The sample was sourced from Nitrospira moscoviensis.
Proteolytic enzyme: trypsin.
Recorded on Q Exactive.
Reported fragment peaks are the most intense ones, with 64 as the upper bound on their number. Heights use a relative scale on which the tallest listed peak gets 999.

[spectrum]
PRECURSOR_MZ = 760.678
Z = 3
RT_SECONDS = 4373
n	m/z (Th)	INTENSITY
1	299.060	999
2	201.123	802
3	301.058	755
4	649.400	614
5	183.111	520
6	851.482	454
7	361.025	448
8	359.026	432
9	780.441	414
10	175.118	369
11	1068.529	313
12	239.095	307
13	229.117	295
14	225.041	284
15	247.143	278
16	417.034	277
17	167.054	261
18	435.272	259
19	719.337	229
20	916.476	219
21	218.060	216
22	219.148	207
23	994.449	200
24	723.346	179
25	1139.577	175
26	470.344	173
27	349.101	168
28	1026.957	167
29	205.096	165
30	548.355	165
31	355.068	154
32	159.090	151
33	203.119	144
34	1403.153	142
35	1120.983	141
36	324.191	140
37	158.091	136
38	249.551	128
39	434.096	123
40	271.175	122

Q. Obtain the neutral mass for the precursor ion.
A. 2279.012 Da [(m/z − 1.00728) × 3].

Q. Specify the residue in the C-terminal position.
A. Residue: arginine (R).

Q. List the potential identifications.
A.
1) EVLEEHPM[+15.9949]C[+57.0215]AGC[+57.0215]AMTLFIR, probability 99%

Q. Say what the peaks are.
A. {"y1": 175.118, "y3": 435.272, "y4": 548.355, "y5": 649.400, "y6": 780.441, "y7": 851.482, "y9": 1068.529, "y10": 1139.577, "b2": 229.117, "y1-NH3": 158.091, "y2-NH3": 271.175, "b3-H2O": 324.191, "b6-H2O": 719.337, "a2": 201.123}

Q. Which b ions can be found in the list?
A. b2.

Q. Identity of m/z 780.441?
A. The m/z 780.441 peak is y6, meaning the last 6 residues (MTLFIR), charge 1+.

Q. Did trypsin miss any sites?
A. No.

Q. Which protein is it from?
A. 2-oxoacid:ferredoxin oxidoreductase, beta subunit (forB, A0A0K2G8D4), residues 43 to 61.